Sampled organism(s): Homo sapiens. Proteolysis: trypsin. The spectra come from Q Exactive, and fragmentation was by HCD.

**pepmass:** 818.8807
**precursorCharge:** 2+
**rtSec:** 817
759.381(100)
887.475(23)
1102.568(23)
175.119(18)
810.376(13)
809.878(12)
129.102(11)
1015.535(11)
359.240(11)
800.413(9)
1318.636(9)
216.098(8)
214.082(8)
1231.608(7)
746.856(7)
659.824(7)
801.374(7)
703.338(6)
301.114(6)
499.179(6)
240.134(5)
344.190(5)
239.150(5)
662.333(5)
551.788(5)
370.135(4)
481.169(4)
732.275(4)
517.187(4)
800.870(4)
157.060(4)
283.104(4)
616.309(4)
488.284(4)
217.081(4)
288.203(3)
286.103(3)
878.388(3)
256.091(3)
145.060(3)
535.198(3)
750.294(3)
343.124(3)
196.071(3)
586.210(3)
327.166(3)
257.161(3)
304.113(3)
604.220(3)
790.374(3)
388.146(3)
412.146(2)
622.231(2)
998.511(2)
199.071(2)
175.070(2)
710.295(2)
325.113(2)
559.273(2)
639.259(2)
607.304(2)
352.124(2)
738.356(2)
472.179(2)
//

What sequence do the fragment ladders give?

The 2+ precursor at m/z 818.8807 corresponds to a neutral mass of 1635.747 Da.

y-ion ladder, read starting at the C-terminus, from H2O plus a proton (19.018):
y1 175.119: +156.101 = R
y2 288.203: +113.084 = L/I
y3 359.240: +71.037 = A
y4 488.284: +129.044 = E
y 662.333: +174.049 = perhaps S + S
y 759.381: +97.048 = P
y 887.475: +128.094 = K
y 1015.535: +128.060 = Q
y 1102.568: +87.033 = S
y 1231.608: +129.040 = E
y 1318.636: +87.028 = S
Mass difference, last y ion to MH+: 318.12 = a gap, left open

b series, read from the N-terminus, beginning at a proton (1.007):
b2 145.060: +144.053 = a mass that would fit G + S
b 535.198: +390.138 = a gap, left open
b 622.231: +87.033 = S
b 750.294: +128.063 = Q
b 878.388: +128.094 = K

Across the two ladders, b 145.060 to the complement of y 1318.636: 174.07 = perhaps S + S

These singly charged ions give only part of the sequence: <gap 144.053><gap 174.07>SESQKP<gap 174.049>EALR. I and L are not distinguished.

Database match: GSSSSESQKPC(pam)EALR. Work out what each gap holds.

Gap 144.053 -> GS (144.053)
Gap 174.07 -> SS (174.064)
Gap 174.049 -> C(pam) (174.046)
Its calculated mass is 1635.752 Da, and the precursor gives 1635.747.

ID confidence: 0.90
Annotation: 175.119: y(1)+, 288.203: y(2)+, 359.240: y(3)+, 488.284: y(4)+, 662.333: y(5)+, 759.381: y(6)+, 887.475: y(7)+, 1015.535: y(8)+, 1102.568: y(9)+, 551.788: y(9)++, 1231.608: y(10)+, 616.309: y(10)++, 1318.636: y(11)+, 659.824: y(11)++, 703.338: y(12)++, 746.856: y(13)++, 790.374: y(14)++, 145.060: b(2)+, 535.198: b(6)+, 622.231: b(7)+, 750.294: b(8)+, 878.388: b(9)+, 998.511: y(8)-NH3+, 607.304: y(10)-H2O++, 214.082: b(3)-H2O+, 301.114: b(4)-H2O+, 388.146: b(5)-H2O+, 517.187: b(6)-H2O+, 604.220: b(7)-H2O+, 732.275: b(8)-H2O+, 809.878: precursor-H2O++, 810.376: precursor-NH3++, 157.060: int(SS-H2O), 175.070: int(SS), 199.071: int(SE-H2O), 216.098: int(SQ), 217.081: int(SE), 257.161: int(QK), 286.103: int(SSE-H2O), 304.113: int(SSE), 344.190: int(SQK)